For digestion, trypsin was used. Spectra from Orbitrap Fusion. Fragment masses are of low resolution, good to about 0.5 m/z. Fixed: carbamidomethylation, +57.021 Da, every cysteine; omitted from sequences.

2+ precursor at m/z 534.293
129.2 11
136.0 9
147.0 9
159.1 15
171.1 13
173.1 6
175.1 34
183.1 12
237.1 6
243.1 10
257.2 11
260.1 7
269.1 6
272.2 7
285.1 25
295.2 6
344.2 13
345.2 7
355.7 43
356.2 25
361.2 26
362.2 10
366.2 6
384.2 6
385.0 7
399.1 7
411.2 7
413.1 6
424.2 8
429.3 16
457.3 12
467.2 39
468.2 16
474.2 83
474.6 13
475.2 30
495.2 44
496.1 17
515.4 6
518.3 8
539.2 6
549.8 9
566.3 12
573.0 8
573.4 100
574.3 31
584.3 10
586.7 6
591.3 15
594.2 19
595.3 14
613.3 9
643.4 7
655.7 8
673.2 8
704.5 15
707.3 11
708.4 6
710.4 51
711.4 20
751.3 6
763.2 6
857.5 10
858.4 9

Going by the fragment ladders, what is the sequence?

Charge 2+ and m/z 534.293 put the neutral mass of the precursor at 1066.571 Da.

The y series goes from the C-terminus, and its starting value is water plus a proton (19.018):
y1 175.1: +156.1 = R
y2 361.2: +186.1 = W
y3 474.2: +113.0 = L/I
y4 573.4: +99.2 = V
y5 710.4: +137.0 = H
y6 857.5: +147.1 = F
From the last y ion to the whole peptide (MH+): 210.1 = maybe L/I + P; order not shown

Series: b; read from: N-terminus; start: a proton (1.007):
b 495.2: +494.2 = a gap, not read here
b 594.2: +99.0 = V
b 707.3: +113.1 = L/I
Final b -> MH+ less water: 342.3 = maybe R + W; order not shown

So far the sequence reads <gap 210.1>FHVLWR, with masses in place of the unread parts. Any L could be I.

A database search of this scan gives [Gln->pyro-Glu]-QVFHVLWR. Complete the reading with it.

[Gln->pyro-Glu]-QV weighs 210.100, for the gap of 210.1.
Total: 1066.571 Da calculated, 1066.571 Da from the precursor.

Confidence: confident
Peak identities:
ion	m/z
W immonium	159.1
y1	175.1
a2	183.1
y2-NH3	344.2
y5++	355.7
y2	361.2
y6++	429.3
y3	474.2
b4	495.2
b4 isotope	496.1
a5	566.3
y4	573.4
y4 isotope	574.3
b5	594.2
b6	707.3
b6 isotope	708.4
y5	710.4
y5 isotope	711.4
y6	857.5